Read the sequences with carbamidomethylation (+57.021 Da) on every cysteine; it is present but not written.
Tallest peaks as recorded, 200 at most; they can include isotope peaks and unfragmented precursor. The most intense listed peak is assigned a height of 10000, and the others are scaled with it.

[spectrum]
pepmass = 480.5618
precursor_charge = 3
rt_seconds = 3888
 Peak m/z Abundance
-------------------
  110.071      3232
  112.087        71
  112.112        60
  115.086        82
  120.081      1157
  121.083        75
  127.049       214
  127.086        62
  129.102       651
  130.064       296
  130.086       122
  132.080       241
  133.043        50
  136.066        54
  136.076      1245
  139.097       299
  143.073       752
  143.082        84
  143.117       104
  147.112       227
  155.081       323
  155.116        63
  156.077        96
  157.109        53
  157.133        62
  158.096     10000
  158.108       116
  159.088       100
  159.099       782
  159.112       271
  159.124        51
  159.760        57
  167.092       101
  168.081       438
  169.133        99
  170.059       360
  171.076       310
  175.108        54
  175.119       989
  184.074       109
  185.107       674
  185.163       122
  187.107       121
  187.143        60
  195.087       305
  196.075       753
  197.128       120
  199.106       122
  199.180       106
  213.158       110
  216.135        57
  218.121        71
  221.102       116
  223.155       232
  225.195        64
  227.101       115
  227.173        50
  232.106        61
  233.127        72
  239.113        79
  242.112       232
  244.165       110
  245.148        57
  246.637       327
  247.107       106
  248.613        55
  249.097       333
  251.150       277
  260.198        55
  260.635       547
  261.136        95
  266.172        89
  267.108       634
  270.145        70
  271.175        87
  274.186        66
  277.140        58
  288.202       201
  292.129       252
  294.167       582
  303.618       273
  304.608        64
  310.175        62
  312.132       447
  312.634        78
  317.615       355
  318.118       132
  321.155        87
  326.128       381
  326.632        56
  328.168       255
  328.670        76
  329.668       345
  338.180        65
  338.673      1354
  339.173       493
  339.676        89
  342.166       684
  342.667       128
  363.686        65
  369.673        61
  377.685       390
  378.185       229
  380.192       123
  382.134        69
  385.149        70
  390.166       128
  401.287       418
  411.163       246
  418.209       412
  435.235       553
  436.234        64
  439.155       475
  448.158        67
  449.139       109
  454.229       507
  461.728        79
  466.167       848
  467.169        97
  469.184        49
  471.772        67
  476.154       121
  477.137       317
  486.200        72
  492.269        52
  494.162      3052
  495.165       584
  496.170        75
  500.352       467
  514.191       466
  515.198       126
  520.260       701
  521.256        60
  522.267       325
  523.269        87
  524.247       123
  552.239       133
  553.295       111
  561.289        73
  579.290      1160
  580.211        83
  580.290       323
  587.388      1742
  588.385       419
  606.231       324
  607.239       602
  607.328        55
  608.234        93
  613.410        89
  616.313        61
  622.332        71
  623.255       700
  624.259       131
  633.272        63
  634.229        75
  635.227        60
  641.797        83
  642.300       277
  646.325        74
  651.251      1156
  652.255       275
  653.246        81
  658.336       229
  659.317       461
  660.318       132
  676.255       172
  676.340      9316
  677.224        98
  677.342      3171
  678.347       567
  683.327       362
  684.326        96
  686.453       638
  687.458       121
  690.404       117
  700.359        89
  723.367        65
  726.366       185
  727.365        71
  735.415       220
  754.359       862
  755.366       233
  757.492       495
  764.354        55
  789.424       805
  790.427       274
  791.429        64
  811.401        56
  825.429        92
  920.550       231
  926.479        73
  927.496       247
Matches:
  [Delta:H(2)C(2)]-WGDEHIPGSPYR [0.90]
Monoisotopic mass: 1438.6630 Da
Precursor mass error: +0.4 ppm
Intensity explained: 41%
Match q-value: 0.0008
Source protein: Filamin-A (FLNA, P21333)
Organism: Homo sapiens
Residues whose order the peaks leave open: W1-D3
Assignments:
| m/z | ion |
|---|---|
| 676.340 | y6 |
| 110.071 | imm. H |
| 677.342 | y6 isotope |
| 338.673 | y6++ |
| 136.076 | imm. Y |
| 579.290 | y5 |
| 651.251 | b5 |
| 175.119 | y1 |
| 789.424 | y7 |
| 623.255 | a5 |
| 185.107 | a1 |
| 678.347 | y6 2nd isotope |
| 435.235 | y3 |
| 339.173 | y6++ isotope |
| 439.155 | int(GDEH) |
| 514.191 | b4 |
| 659.317 | y6-NH3 |
| 418.209 | y3-NH3 |
| 326.128 | b5++ |
| 329.668 | y6-H2O++ |
| 522.267 | y4 |
| 580.290 | y5 isotope |
| 652.255 | b5 isotope |
| 790.427 | y7 isotope |
| 242.112 | int(PGS) |
| 658.336 | y6-H2O |
| 660.318 | y6-NH3 isotope |
| 624.259 | a5 isotope |
| 515.198 | b4 isotope |
| 380.192 | int(EHI) |
| 339.676 | y6++ 2nd isotope |
| 523.269 | y4 isotope |
| 321.155 | y2-NH3 |
| 926.479 | y8 |
| 486.200 | a4 |
| 218.121 | y3++ |
| 112.087 | imm. R-NH3 |
| 385.149 | b3 |
| 382.134 | int(DEH) |
| 338.180 | y2 |
| 436.234 | y3 isotope |
| 791.429 | y7 2nd isotope |
| 326.632 | b5++ isotope |
| 157.109 | y1-H2O |

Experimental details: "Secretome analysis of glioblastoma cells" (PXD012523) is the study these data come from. Organism: Homo sapiens. The study asks which proteins glioblastoma cells secrete under hypoxia in a PERK-dependent way. Conditioned serum-free media from LN308 cells were collected after 72 h under hypoxia or normoxia, with or without the PERK inhibitor GSK2606414, and analysed by label-free shotgun proteomics. Experimental condition: strain: LN308 glioblastoma cell line; material: conditioned medium (secretome); medium: serum-free DMEM; extract: ethanol-precipitated proteins, tryptic digest. The digesting enzyme was trypsin. Instrument: Q Exactive, HCD.